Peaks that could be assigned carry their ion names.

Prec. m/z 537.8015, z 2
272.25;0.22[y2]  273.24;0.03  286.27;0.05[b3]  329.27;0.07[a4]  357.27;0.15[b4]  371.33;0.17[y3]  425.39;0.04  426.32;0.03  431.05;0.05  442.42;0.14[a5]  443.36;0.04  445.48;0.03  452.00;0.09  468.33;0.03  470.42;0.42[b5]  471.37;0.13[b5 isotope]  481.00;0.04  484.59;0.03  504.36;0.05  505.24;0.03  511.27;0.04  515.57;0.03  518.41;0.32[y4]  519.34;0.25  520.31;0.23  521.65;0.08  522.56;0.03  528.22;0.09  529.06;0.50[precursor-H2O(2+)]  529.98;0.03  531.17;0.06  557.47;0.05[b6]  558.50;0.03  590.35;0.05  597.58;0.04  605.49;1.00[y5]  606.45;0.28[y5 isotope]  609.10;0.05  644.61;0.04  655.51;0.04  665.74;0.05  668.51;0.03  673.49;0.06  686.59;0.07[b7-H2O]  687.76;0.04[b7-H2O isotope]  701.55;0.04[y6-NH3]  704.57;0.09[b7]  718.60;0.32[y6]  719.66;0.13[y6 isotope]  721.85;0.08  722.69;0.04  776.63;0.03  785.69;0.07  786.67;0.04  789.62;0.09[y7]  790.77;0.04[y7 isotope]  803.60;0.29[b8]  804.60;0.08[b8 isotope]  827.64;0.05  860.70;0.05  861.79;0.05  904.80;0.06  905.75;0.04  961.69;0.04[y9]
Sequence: LGDALSFVPR (0.99)
Formula: C49H79N13O14; Calculated mass: 1073.5869 Da; Error: +1.4 ppm; Matched intensity: 68%; Bond coverage: 7 of 9; Neutral mass: 1073.588 Da; Order taken from the database: G2-D3, P9-R10

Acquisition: Organism: Selaginella moellendorffii. The sample: run type: fraction series; material: green tissue; extract: native protein extract, size exclusion chromatography; fraction: SEC fraction 04. Enzyme: trypsin. Instrument | Orbitrap Fusion Lumos. Low-resolution MS/MS; allow 0.5 m/z on fragment masses.